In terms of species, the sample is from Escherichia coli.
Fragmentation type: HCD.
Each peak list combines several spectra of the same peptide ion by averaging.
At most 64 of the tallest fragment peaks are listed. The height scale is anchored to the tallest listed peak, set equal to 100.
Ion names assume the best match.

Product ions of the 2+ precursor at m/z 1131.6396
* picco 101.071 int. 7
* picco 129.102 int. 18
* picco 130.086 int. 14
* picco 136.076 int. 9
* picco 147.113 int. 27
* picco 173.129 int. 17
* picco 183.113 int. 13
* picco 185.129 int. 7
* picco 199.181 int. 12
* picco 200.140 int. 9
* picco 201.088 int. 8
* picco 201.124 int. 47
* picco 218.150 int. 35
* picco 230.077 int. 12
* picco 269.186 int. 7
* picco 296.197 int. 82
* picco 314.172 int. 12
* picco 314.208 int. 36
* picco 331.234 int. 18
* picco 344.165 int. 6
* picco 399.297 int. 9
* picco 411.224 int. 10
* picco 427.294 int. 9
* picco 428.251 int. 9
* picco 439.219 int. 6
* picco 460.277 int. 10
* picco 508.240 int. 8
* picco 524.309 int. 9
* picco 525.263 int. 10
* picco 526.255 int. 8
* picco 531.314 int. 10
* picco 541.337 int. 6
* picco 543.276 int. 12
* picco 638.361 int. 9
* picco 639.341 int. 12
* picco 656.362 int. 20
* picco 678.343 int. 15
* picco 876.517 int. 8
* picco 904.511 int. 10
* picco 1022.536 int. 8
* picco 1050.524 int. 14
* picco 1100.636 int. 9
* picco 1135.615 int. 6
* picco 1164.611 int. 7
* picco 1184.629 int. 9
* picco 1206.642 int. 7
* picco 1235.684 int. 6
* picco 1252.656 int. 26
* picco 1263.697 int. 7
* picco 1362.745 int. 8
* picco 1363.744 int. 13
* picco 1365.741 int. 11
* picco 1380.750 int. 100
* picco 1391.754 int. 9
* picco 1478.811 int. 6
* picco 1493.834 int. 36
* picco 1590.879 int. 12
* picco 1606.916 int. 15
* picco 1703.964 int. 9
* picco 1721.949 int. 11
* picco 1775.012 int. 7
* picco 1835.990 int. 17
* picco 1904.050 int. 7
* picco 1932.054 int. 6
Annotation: 101.071 = Imm-Q, 129.102 = y1-H2O, 130.086 = y1-NH3, 136.076 = Imm-Y, 147.113 = y1, 173.129 = a2, 183.113 = b2-H2O, 185.129 = int. LA, 200.140 = y2-H2O, 201.124 = b2, 218.150 = y2, 230.077 = int. ND, 296.197 = b3-H2O, 314.208 = b3, 331.234 = y3, 399.297 = a4, 427.294 = b4, 428.251 = int. SLLN, 524.309 = b5-NH3, 541.337 = b5, 639.341 = b6-NH3, 656.362 = b6, 1184.629 = y10, 1362.745 = y12-H2O, 1363.744 = y12-H2O isotope, 1380.750 = y12, 1493.834 = y13, 1606.916 = y14, 1721.949 = y15, 1835.990 = y16, 1904.050 = a17, 1932.054 = b17
Match: LSLLNDILPVYQQVLAELAK + a sodium ion in place of a proton (+21.982 Da) (site open) [firm]